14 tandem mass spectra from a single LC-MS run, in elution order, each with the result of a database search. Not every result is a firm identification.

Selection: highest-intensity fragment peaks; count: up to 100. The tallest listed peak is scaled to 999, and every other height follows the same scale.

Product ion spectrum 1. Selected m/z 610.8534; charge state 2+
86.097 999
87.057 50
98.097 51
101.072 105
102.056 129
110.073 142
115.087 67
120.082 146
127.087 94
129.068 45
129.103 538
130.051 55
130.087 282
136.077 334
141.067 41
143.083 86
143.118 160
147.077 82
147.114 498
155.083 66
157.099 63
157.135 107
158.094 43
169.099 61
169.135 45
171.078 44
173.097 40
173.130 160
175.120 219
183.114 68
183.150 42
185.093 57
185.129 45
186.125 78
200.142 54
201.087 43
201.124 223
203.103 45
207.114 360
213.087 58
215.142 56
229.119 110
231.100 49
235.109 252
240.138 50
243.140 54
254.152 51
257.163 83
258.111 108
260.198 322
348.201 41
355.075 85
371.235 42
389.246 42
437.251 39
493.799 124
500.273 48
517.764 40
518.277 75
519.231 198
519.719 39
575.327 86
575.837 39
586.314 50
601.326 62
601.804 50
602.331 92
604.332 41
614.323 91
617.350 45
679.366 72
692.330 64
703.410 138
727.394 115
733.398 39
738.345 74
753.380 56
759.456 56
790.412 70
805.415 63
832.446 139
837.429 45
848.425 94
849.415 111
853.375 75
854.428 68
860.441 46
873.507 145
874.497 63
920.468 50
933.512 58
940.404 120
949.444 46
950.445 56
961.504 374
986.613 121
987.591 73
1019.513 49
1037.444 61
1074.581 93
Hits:
1. AYINK(+14.02)VEELK: 0.90
Elemental formula: C56H93N13O17 | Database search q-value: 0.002 | Taxon: Homo sapiens | Measured neutral mass: 1219.692 Da
Annotation: 86.097 L/I immonium; 87.057 N immonium; 102.056 E immonium; 129.103 y1-H2O; 130.087 y1-NH3; 136.077 Y immonium; 147.114 y1; 201.124 VE-CO internal; 207.114 a2; 229.119 VE internal; 235.109 b2; 257.163 NK(+14.02) internal; 260.198 y2; 371.235 y3-H2O; 389.246 y3; 437.251 y7++; 493.799 y8++; 500.273 y4-H2O; 518.277 y4; 575.327 y9++; 602.331 precursor-NH3++; 617.350 y5; 703.410 b6; 759.456 y6; 832.446 b7; 873.507 y7; 961.504 b8; 1074.581 b9

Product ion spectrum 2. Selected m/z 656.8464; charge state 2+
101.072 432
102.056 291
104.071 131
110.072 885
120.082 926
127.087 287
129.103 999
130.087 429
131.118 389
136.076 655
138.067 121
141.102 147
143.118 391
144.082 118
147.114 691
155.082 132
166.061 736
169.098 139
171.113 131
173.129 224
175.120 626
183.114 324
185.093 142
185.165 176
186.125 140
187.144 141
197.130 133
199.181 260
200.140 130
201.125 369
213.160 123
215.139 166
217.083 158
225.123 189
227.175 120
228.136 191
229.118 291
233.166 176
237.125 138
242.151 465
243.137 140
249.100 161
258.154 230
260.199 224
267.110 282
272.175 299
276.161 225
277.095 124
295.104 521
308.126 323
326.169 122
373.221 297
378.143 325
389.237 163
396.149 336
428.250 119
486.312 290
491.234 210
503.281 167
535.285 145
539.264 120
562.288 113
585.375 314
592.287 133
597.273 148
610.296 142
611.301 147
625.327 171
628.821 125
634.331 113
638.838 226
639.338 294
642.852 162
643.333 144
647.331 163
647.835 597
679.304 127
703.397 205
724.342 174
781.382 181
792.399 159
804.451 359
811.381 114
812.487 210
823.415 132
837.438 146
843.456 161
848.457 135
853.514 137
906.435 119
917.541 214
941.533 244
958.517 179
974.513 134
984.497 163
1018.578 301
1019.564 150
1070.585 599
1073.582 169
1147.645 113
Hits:
1. (+27.99)-HETLTSLNLEK: 0.90
Elemental formula: C56H93N15O21 | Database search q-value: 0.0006 | Taxon: Homo sapiens | Measured neutral mass: 1311.678 Da
Annotation: 102.056 E immonium; 110.072 H immonium; 129.103 y1-H2O; 130.087 y1-NH3; 138.067 a1; 147.114 y1; 166.061 b1; 267.110 a2; 277.095 b2-H2O; 295.104 b2; 378.143 b3-H2O; 389.237 y3; 396.149 b3; 428.250 SLNL internal; 491.234 b4-H2O; 503.281 y4; 647.835 precursor-H2O++; 679.304 b6-H2O; 703.397 y6; 792.399 b7-H2O; 804.451 y7; 906.435 b8-H2O; 917.541 y8; 1018.578 y9

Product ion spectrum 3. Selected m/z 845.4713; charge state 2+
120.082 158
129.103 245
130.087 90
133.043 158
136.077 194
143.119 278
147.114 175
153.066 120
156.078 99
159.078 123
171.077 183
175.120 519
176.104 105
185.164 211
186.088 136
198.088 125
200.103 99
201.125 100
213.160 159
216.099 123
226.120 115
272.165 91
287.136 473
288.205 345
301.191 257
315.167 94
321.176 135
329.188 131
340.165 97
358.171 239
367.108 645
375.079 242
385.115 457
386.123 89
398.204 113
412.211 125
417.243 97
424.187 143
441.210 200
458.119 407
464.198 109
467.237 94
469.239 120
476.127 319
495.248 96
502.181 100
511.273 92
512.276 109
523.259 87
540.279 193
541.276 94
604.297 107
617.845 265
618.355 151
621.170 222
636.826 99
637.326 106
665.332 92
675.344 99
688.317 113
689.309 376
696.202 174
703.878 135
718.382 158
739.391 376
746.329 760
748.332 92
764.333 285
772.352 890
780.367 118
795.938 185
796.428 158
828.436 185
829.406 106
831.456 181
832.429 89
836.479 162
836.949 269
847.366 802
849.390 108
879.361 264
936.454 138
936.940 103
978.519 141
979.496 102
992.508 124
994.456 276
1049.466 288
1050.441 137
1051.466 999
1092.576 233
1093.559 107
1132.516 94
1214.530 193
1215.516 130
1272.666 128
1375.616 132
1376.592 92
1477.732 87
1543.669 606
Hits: unknown
Measured neutral mass: 1688.928 Da

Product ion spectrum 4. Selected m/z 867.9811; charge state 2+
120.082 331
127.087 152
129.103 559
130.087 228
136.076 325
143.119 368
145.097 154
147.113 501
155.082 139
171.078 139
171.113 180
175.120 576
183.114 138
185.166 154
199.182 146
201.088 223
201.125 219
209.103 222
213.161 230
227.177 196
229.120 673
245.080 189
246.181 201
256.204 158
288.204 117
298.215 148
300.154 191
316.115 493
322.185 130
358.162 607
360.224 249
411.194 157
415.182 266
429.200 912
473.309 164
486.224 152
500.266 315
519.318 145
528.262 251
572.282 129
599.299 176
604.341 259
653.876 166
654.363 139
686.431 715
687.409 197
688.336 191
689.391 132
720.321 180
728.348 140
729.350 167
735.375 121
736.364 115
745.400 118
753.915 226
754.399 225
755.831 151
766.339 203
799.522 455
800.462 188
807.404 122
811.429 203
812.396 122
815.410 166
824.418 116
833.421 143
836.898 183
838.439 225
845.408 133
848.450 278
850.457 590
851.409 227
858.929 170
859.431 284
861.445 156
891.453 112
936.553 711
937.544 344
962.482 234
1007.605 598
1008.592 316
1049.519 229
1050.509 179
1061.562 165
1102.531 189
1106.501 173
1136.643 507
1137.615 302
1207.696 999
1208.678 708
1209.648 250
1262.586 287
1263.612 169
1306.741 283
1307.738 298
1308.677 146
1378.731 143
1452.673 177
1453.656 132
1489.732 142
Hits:
1. LDEAVAEAHLGK(+27.99)LNVK: 0.90
Elemental formula: C76H127N21O25 | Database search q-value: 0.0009 | Taxon: Homo sapiens | Measured neutral mass: 1733.948 Da
Annotation: 129.103 y1-H2O; 130.087 y1-NH3; 147.113 y1; 201.125 a2; 229.120 b2; 246.181 y2; 300.154 EAV internal; 316.115 DEA internal; 322.185 AHL internal; 358.162 b3; 360.224 y3; 411.194 b4-H2O; 415.182 DEAV internal; 429.200 b4; 473.309 y4; 528.262 b5; 599.299 b6; 604.341 y11++; 653.876 y12++; 686.431 y6; 689.391 y13++; 728.348 b7; 745.400 b14++; 753.915 y14++; 811.429 y15++; 936.553 y8; 1007.605 y9; 1049.519 b10; 1136.643 y10; 1207.696 y11; 1306.741 y12; 1307.738 y12 iso1

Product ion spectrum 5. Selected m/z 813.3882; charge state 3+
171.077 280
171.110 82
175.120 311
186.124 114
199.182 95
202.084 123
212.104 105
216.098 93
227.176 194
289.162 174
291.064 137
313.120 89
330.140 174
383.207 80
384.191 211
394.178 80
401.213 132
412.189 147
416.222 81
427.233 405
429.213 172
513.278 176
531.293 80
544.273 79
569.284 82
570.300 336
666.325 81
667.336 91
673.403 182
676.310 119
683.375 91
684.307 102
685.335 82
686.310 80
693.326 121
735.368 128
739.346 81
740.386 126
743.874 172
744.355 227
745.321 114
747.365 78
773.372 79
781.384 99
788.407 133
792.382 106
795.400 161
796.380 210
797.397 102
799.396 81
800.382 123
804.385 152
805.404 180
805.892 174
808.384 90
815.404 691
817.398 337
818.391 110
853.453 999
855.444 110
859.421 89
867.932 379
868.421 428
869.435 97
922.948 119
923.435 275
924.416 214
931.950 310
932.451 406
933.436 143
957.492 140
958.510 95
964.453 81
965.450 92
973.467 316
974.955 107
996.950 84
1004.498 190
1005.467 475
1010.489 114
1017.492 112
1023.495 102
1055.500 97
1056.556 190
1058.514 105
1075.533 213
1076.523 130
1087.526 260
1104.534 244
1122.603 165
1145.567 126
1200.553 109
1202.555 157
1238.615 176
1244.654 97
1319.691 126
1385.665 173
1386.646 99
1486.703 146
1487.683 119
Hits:
1. AGSNVM(+15.99)QTFTFYASEDK(+14.02)LENR: 0.85
2. other: 0.15
Elemental formula: C105H160N28O37S | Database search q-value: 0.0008 | Taxon: Homo sapiens | Measured neutral mass: 2437.143 Da
Annotation: 175.120 y1; 216.098 b3; 289.162 y2; 313.120 b4-NH3; 330.140 b4; 401.213 a5; 412.189 b5-NH3; 429.213 b5; 513.278 y4-H2O; 531.293 y4; 673.403 y5; 693.326 y11++; 743.874 y12++; 808.384 y13-H2O++; 817.398 y13++; 859.421 y14-NH3++; 867.932 y14++; 922.948 y15-H2O++; 923.435 y15-NH3++; 931.950 y15++; 932.451 y15++ iso1; 973.467 y16-CH4SO++; 996.950 y16-NH3++; 1004.498 y8; 1005.467 y16++; 1058.514 y9-NH3; 1075.533 y9; 1200.553 b11; 1238.615 y10; 1385.665 y11; 1486.703 y12

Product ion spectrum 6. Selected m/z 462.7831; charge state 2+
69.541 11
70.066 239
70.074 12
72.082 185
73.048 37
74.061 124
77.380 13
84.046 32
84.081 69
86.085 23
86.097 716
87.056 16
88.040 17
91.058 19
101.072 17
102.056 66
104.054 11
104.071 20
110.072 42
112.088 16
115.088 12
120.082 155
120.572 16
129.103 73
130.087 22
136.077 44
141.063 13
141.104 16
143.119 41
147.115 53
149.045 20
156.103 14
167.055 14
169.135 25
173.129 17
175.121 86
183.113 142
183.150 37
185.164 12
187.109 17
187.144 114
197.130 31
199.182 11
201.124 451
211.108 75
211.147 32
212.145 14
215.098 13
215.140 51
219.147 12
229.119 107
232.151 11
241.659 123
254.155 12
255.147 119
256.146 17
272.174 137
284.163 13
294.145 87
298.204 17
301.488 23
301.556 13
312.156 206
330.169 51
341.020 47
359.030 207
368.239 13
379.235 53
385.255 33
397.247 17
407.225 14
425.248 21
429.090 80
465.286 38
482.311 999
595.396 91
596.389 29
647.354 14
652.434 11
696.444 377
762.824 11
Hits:
1. EVTLPLPR: 0.99
Elemental formula: C42H73N11O12 | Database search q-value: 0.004 | Taxon: Homo sapiens | Measured neutral mass: 923.552 Da
Annotation: 70.066 P immonium; 72.082 V immonium; 74.061 T immonium; 84.046 E-H2O immonium; 86.097 L/I immonium; 102.056 a1; 112.088 R-NH3 immonium; 175.121 y1; 183.150 LP-CO internal; 187.144 TL-CO internal; 197.130 TL-H2O internal; 201.124 a2; 211.108 b2-H2O; 211.147 LP internal; 215.140 TL internal; 229.119 b2; 241.659 y4++; 255.147 y2-NH3; 272.174 y2; 298.204 y5++; 312.156 b3-H2O; 330.169 b3; 385.255 y3; 425.248 b4-H2O; 465.286 y4-NH3; 482.311 y4; 595.396 y5; 696.444 y6

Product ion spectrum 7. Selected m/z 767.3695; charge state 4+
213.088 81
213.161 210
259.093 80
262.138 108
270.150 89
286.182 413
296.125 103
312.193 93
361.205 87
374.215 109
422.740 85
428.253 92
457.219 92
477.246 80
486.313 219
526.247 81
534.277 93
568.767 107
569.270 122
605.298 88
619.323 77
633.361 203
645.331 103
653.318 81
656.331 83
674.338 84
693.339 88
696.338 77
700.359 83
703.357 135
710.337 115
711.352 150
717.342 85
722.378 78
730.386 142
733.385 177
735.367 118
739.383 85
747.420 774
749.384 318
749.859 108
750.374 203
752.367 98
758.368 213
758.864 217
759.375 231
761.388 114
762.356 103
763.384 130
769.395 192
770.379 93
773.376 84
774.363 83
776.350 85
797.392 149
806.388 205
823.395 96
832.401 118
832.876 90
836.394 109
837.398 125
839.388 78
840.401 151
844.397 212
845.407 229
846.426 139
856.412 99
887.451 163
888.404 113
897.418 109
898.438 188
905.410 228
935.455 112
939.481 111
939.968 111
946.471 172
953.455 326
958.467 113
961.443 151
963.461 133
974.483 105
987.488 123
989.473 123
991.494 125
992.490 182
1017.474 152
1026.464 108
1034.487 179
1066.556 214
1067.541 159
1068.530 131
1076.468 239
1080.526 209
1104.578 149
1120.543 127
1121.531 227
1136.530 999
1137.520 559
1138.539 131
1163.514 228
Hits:
1. K(+14.02)FPVFNPATEEELC(+57.02)QVEEGDKEDVDK: 0.35
2. other: 0.65
Measured neutral mass: 3065.449 Da
Annotation: 262.138 y2; 361.205 y3; 374.215 b6++; 422.740 b7++; 486.313 b4; 693.339 b12-H2O++; 730.386 b6-NH3; 733.385 y6; 747.420 b6; 750.374 b13-NH3++; 888.404 y8-NH3; 905.410 y8; 1076.468 y18++; 1163.514 y10

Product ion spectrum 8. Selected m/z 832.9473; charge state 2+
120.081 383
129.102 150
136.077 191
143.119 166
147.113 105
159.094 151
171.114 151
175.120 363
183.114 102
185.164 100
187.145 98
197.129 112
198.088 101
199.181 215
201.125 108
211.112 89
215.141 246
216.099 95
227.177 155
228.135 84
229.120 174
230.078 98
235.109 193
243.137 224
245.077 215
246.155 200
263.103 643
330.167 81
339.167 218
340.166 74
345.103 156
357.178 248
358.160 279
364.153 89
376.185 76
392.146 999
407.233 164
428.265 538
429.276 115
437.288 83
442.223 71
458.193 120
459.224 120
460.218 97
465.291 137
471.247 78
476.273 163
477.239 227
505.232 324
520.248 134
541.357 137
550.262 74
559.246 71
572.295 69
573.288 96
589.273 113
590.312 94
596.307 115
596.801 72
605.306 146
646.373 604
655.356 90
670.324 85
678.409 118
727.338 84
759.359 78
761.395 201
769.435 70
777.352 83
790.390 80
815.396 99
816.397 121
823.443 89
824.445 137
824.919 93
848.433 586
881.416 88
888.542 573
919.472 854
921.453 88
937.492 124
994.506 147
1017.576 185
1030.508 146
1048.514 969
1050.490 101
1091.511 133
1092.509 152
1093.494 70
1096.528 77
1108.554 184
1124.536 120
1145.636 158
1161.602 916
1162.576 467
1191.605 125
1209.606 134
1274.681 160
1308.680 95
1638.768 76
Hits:
1. (+27.99)-LSQYQEPLHLPGVR: 0.80
2. other: 0.20
Measured neutral mass: 1663.880 Da
Annotation: 136.077 Y immonium; 175.120 y1; 201.125 a2; 211.112 b2-H2O; 229.120 b2; 339.167 b3-H2O; 357.178 b3; 428.265 y4; 520.248 b4; 678.409 y6; 777.352 b6; 888.542 y8; 1017.576 y9; 1124.536 b9; 1145.636 y10; 1308.680 y11

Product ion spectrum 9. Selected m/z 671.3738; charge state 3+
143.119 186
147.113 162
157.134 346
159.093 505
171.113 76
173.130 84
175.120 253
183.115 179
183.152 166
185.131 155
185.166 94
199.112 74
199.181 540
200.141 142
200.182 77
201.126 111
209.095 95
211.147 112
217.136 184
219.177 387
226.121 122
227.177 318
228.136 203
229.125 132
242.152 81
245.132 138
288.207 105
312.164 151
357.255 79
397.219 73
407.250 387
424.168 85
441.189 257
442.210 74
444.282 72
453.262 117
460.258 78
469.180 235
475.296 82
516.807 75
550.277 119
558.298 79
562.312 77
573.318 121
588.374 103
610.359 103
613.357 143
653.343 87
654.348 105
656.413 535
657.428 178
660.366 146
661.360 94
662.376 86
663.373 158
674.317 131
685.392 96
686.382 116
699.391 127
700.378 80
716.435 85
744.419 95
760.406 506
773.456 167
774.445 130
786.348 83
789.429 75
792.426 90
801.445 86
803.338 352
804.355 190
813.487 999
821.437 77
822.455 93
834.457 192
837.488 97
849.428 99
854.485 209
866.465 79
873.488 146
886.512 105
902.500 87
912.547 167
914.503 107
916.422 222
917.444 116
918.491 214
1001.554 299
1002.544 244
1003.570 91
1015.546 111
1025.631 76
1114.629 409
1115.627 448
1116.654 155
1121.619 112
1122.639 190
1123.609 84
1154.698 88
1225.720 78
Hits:
1. ALPFWNEEIVPQIK(+14.02)EGK: 0.45
2. ALPFWNEEIVPQIKEGK(+14.02): 0.20
3. ALPFWNEEIVPQIKE(+14.02)GK: 0.15
4. other: 0.20
Positional isomers that this scan does not fully resolve.
Measured neutral mass: 2011.100 Da
Annotation (best match): 147.113 y1; 157.134 a2; 159.093 W immonium; 185.131 b2; 407.250 y7++; 475.296 y4; 588.374 y5; 610.359 PQIK(+14.02)E internal; 699.391 y12++; 716.435 y6; 792.426 y13++; 803.338 PFWNEE internal; 813.487 y7; 912.547 y8; 914.503 y15++; 1025.631 y9; 1154.698 y10

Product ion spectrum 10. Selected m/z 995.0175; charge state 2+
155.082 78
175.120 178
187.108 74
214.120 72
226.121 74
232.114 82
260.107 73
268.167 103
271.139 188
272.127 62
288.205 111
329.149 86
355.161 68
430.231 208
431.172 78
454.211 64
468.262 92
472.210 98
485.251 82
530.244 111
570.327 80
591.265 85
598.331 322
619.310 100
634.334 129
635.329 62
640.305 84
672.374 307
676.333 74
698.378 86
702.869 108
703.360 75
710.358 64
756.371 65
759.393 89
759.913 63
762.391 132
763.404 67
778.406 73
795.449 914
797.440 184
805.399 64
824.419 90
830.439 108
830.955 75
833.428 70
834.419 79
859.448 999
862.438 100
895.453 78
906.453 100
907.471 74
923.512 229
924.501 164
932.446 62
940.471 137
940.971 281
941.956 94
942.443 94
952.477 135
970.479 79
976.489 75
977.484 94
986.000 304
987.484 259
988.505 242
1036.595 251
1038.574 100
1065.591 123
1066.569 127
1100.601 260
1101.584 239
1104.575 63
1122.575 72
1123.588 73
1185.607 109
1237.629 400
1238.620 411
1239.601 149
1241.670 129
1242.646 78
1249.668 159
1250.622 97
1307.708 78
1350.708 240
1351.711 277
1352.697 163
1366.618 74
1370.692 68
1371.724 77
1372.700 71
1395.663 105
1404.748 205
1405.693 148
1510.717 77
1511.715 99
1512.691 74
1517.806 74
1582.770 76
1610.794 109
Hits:
1. EAEAAIYH(+57.02)LQLFEELR: 0.40
2. other: 0.60
Measured neutral mass: 1988.020 Da
Annotation: 175.120 y1; 288.205 y2; 472.210 b5; 676.333 y5-NH3; 702.869 y10++; 830.439 y13++; 942.443 b8; 986.000 precursor-H2O++; 1241.670 y9; 1404.748 y10; 1517.806 y11

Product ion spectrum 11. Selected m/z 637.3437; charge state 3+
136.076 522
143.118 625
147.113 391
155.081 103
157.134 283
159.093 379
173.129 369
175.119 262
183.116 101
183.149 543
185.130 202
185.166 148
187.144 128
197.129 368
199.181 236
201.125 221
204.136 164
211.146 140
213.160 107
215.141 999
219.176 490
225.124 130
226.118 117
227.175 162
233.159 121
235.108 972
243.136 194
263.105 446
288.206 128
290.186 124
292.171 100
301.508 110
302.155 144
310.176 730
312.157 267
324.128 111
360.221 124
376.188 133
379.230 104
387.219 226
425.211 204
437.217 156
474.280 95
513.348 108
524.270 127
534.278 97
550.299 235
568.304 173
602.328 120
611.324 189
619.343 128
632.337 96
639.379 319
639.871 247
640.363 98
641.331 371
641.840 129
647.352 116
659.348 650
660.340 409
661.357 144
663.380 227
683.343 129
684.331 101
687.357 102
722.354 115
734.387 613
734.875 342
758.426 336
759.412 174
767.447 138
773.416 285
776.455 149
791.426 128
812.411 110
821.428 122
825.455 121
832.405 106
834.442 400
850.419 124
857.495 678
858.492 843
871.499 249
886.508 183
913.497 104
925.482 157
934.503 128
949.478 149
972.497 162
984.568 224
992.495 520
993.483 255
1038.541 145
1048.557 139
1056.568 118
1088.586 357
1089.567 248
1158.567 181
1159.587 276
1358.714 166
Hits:
1. EISLWFK(+14.02)PEELVDYK: 0.85
2. other: 0.15
Elemental formula: C92H136N18O26 | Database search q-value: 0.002 | Taxon: Homo sapiens | Measured neutral mass: 1909.009 Da
Annotation: 136.076 Y immonium; 147.113 y1; 159.093 W immonium; 215.141 a2; 225.124 b2-H2O; 243.136 b2; 310.176 y2; 312.157 b3-H2O; 425.211 y3; 524.270 y4; 568.304 PEELV internal; 611.324 b5-H2O; 619.343 y5-H2O; 632.337 y10-H2O++; 641.331 y10++; 734.387 y11++; 834.442 y13++; 992.495 y8

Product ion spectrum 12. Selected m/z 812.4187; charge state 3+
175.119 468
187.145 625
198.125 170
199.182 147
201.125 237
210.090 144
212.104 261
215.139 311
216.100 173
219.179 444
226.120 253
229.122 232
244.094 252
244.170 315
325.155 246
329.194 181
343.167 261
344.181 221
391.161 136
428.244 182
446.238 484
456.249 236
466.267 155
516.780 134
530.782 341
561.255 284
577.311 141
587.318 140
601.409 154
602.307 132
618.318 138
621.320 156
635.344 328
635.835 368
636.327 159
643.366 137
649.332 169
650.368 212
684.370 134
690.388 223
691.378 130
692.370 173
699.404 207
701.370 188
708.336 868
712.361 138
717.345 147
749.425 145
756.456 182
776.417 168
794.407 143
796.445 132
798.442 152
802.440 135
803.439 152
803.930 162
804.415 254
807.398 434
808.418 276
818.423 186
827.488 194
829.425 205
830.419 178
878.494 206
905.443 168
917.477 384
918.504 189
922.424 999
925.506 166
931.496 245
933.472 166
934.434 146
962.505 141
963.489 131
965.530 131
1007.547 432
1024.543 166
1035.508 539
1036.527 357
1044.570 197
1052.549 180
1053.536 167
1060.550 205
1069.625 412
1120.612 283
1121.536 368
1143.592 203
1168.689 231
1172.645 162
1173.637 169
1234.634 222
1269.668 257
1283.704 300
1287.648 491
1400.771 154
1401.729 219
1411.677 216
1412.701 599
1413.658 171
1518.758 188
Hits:
1. (+27.99)-QAPQTIHLPSGEILDVFDAAER: 0.85
2. other: 0.15
Elemental formula: C107H167N29O36 | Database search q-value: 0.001 | Taxon: Homo sapiens | Measured neutral mass: 2434.234 Da
Annotation: 175.119 y1; 210.090 b2-H2O; 325.155 b3; 446.238 y4; 561.255 y5; 577.311 PQTIH internal; 649.332 b6-H2O; 708.336 y6; 804.415 b7; 807.398 y7; 917.477 b8; 922.424 y8; 1035.508 y9; 1287.648 b12; 1518.758 y14

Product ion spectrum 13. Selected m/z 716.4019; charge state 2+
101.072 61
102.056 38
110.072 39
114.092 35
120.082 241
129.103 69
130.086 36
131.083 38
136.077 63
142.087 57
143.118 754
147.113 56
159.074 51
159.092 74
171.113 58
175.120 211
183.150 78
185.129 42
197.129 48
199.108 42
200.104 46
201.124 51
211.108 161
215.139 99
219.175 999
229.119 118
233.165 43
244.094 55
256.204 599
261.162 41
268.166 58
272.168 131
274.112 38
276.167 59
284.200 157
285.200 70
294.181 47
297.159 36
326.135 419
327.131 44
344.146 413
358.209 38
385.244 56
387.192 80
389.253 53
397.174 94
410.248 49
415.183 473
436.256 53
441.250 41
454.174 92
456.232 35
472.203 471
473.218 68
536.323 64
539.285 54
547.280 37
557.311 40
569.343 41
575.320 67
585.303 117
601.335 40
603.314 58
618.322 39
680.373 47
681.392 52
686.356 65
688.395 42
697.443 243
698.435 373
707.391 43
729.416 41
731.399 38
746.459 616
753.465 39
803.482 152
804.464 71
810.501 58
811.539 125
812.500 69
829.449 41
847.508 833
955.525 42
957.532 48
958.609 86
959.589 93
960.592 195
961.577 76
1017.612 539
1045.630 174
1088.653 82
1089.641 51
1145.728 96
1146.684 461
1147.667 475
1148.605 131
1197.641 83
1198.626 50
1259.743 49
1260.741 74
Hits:
1. (+27.99)-LSDAGITPLFLTR: 0.90
Elemental formula: C65H106N16O20 | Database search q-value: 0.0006 | Taxon: Homo sapiens | Measured neutral mass: 1430.789 Da
Annotation: 114.092 a1; 120.082 F immonium; 142.087 b1; 175.120 y1; 201.124 a2; 211.108 b2-H2O; 229.119 b2; 244.094 DAG internal; 276.167 y2; 326.135 b3-H2O; 344.146 b3; 389.253 y3; 397.174 b4-H2O; 415.183 b4; 472.203 b5; 536.323 y4; 707.391 precursor-H2O++; 746.459 y6; 847.508 y7; 960.592 y8; 1017.612 y9; 1088.653 y10

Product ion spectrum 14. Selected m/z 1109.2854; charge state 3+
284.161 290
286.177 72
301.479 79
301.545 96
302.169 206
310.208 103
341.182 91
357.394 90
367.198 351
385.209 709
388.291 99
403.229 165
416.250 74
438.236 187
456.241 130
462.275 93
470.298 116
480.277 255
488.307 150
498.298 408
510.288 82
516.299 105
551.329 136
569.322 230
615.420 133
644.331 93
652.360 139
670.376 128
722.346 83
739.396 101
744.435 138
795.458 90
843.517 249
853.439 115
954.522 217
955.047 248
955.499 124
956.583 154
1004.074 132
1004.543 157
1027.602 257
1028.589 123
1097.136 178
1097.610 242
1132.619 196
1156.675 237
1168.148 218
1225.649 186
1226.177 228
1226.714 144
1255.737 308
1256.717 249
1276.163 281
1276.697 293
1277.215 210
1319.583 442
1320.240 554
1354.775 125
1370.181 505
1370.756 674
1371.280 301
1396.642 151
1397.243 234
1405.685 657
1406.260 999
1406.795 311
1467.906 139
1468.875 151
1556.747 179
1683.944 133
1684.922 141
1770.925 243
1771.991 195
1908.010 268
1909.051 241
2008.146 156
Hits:
1. TLSTIATSTDAASVVHSTDLVVEAIVENLK(+14.02)VK: 0.35
2. other: 0.65
Measured neutral mass: 3324.834 Da
Annotation: 284.161 b3-H2O; 286.177 TIA internal; 302.169 b3; 385.209 b4-H2O; 388.291 y3; 456.241 IVEN internal; 470.298 y8-NH3++; 488.307 a5; 498.298 b5-H2O; 516.299 b5; 569.322 b6-H2O; 615.420 y5; 670.376 b7-H2O; 843.517 y7; 954.522 y17++; 1004.074 y18++; 1097.136 y20++; 1132.619 y21++; 1156.675 y10; 1168.148 y22++; 1225.649 y23++; 1255.737 y11; 1397.243 y27-NH3++; 1467.906 y13; 1683.944 y15

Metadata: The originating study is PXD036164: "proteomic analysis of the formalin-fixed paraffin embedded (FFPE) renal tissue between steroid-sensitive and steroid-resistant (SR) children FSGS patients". Sample species: Homo sapiens. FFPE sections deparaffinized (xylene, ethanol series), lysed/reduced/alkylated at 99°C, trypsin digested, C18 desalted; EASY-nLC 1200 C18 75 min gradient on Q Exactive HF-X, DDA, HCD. The enzyme used for digestion was trypsin. Dissociation method: HCD.